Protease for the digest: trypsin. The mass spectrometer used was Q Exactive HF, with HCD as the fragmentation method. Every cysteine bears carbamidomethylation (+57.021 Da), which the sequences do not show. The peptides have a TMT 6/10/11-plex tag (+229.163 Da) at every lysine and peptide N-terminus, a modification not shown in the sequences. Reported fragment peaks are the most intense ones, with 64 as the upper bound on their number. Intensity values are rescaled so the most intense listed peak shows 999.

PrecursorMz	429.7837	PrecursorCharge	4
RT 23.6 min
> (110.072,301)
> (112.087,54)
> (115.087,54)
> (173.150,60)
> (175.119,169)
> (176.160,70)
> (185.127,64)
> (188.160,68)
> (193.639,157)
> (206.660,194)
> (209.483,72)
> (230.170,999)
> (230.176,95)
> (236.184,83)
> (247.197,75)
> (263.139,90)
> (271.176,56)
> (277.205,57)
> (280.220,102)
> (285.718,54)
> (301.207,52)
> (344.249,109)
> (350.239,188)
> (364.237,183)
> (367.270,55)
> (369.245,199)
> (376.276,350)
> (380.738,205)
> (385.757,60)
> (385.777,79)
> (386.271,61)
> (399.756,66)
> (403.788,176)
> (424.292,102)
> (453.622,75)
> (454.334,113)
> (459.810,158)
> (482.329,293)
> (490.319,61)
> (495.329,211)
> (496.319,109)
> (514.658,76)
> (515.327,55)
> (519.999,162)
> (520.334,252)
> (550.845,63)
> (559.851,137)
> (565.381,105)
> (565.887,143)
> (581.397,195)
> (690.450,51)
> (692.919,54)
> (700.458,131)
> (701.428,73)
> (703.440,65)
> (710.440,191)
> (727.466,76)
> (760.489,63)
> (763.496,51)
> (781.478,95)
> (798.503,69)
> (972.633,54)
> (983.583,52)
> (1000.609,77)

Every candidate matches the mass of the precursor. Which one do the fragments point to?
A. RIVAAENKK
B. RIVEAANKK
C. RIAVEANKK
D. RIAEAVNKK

RIVEAANKK, choice B.

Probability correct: 0.99
Fragment matches: Imm-R-NH3 = 112.087, b1^2 = 193.639, whole tag = 230.170, b4^2 = 364.237, y2^2 = 367.270, y1 = 376.276, b1 = 386.271, b5^2 = 399.756, y3^2 = 424.292, y4^2 = 459.810, b2-NH3 = 482.329, y5^2 = 495.329, y6-H2O^2 = 550.845, y6^2 = 559.851, b3-NH3 = 581.397, b4-NH3 = 710.440, b4 = 727.466, b5-NH3 = 781.478, b5 = 798.503, y5-NH3 = 972.633, b7 = 983.583